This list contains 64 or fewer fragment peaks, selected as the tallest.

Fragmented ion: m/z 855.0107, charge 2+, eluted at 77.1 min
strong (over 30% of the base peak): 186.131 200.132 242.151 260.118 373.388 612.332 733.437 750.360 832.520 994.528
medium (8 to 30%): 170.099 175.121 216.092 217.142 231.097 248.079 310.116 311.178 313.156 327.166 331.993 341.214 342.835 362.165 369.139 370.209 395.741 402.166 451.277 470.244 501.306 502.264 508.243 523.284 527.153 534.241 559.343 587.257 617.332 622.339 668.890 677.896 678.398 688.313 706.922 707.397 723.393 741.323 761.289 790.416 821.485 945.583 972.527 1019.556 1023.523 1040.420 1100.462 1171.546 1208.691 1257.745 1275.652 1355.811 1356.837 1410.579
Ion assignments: y7 at 733.437; y8 +V at 832.520; y9 +I at 945.583; y12 +PSQ at 1257.745; y13++ +P at 677.896; b3 +AIG at 242.151; y5-H2O at 501.306; y13-H2O++ at 668.890; y13++ isotope at 678.398
Sequence: AIGLPPSQIVTITATVK [90%]
Modifications: none
Calculated monoisotopic mass: 1708.0135 Da
Share of listed intensity explained: 20%
Bond coverage: 6 of 16
Order not fixed by the main ion series: A1-G3, P6-Q8, T11-K17

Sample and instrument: Sample: Rattus norvegicus. Sample conditions: strain: Sprague-Dawley; material: liver tissue. The peptides come from proteins digested with trypsin. These spectra were measured on impact II.